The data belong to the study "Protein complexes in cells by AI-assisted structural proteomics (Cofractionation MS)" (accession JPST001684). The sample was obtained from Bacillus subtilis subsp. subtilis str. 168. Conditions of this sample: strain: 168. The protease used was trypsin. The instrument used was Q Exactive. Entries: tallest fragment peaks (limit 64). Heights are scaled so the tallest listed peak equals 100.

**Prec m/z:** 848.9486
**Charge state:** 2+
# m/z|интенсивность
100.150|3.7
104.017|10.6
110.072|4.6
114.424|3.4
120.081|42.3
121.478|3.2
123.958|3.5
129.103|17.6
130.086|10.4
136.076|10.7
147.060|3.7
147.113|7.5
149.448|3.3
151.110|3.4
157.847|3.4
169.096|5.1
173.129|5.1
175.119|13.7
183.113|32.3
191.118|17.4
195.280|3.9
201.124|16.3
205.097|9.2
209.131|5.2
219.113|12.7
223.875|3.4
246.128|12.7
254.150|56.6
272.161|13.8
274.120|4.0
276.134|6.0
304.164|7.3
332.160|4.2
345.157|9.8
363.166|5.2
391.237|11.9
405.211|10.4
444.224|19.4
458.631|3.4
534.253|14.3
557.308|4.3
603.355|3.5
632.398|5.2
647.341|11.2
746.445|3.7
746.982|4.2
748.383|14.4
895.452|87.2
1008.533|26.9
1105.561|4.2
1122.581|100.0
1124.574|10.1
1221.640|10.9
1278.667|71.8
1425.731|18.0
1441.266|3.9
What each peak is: 120.081 imm(F) | 173.129 a2 | 175.119 y1 | 183.113 b2-H2O | 191.118 internal-AF-CO | 201.124 b2 | 205.097 internal-FG | 219.113 internal-AF | 254.150 b3-H2O | 272.161 b3 | 276.134 internal-AFG | 304.164 y2 | 363.166 internal-SAFG | 405.211 y3 | 534.253 y4 | 557.308 b6-H2O | 647.341 y5 | 748.383 y6 | 895.452 y7 | 1008.533 y8 | 1105.561 y9-NH3 | 1122.581 y9 | 1221.640 y10 | 1278.667 y11 | 1425.731 y12
Possible sequences:
1. LSAFGVNIFTLETER (confidence 0.99)
Modified residues: none | Formula: C77H121N19O24 | Mass error: -0.3 ppm | Intensity explained: 75% | Bonds covered: 13 of 14 | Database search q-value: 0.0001 | Source protein: Riboflavin biosynthesis protein RibD (ribD, P17618) | Species: Bacillus subtilis | Neutral mass: 1695.883 Da | Order not fixed by the main ion series: L1-S2